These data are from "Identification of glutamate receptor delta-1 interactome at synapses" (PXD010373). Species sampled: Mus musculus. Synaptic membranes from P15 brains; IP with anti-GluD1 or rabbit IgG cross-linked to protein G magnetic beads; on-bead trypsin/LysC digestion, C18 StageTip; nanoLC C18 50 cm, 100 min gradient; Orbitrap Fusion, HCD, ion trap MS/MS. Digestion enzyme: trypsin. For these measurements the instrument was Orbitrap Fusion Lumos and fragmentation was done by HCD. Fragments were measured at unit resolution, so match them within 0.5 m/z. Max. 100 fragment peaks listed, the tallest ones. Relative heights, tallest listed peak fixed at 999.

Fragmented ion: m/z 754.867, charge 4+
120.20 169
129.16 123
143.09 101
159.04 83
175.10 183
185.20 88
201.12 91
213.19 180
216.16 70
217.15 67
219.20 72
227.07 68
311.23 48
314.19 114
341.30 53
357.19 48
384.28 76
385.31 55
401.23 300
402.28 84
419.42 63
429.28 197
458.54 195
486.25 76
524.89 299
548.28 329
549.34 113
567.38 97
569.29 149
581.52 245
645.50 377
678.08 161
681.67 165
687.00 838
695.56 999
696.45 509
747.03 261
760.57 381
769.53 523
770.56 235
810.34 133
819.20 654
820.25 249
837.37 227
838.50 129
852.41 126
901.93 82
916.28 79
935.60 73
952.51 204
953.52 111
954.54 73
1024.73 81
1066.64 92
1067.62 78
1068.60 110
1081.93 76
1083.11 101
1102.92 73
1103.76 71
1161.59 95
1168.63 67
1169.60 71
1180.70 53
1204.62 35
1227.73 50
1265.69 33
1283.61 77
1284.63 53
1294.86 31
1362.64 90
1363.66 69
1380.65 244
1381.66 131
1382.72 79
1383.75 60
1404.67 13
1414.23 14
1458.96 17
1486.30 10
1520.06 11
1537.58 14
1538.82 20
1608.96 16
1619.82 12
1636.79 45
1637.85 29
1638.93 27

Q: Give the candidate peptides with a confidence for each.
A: {"RPSGSQHSPNLQTFVPDTDGTVFFPER": "very high"}

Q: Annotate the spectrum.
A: y1 = 175.10 | y3 = 401.23 | y3^2+ = 201.12 | y4 = 548.28 | y8 = 952.51 | y10 = 1168.63 | y11 = 1283.61 | y12 = 1380.65 | b3 = 341.30 | b8 = 837.37 | b8^2+ = 419.42 | b10^2+ = 524.89 | b11^2+ = 581.52 | b12^2+ = 645.50 | b14^2+ = 769.53 | b15 = 1636.79 | b15^2+ = 819.20 | y3-17 = 384.28 | y11-18 = 1265.69 | y12-18 = 1362.64 | b13-18^2+ = 687.00 | b14-18^2+ = 760.57 | b15-17 = 1619.82 | a1 = 129.16 | y5 or b13^2+ = 695.56 | b11 or b22^2+ = 1161.59 | imm. F = 120.20 | y3 M+1 = 402.28 | y4 M+1 = 549.34 | b8 M+1 = 838.50 | y8 M+1 = 953.52 | y11 M+1 = 1284.63 | y12 M+1 = 1381.66 | b15 M+1 = 1637.85